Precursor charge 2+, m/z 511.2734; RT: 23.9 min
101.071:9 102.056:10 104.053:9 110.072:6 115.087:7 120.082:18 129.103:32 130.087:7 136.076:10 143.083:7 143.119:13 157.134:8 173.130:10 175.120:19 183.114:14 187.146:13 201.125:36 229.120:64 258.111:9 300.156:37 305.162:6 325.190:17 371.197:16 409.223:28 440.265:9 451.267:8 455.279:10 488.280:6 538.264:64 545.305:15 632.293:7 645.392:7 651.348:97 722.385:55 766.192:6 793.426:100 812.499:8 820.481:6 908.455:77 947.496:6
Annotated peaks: y1 +R 175.12, y3 +SF 409.22, y4 +E 538.26, y5 +I 651.35, y6 +A 722.39, y7 +A 793.43, y8 +D 908.46, b2 +LD 229.12, b3 +A 300.16, b4 +A 371.20, y2-17 305.16, a2 201.13, internal-AA-28 115.09, internal-AA 143.08, internal-DAA 258.11, imm(E) 102.06, imm(F) 120.08
Suggested sequence: LDAAIESFR, probability 0.99
Theoretical neutral mass: 1020.5240 Da
Mass error: +8.1 ppm
Matched intensity: 73%
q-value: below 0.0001
From protein: ABC transporter substrate-binding protein (C3Y92_12825, A0A4P6HQB9)
Neutral mass: 1020.532 Da

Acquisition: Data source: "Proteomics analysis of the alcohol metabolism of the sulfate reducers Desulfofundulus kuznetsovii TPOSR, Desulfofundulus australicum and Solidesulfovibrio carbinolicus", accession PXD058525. Sample details: material: cells; genotype: wild type; treatment: electron donor: ethanol; dose: 20 mM; medium: sulfate basal medium with cobalt and vitamin B12; time: mid-exponential phase. The proteins underwent trypsin digestion. Peptides were fragmented with HCD and the spectra were recorded on Orbitrap Exploris 480.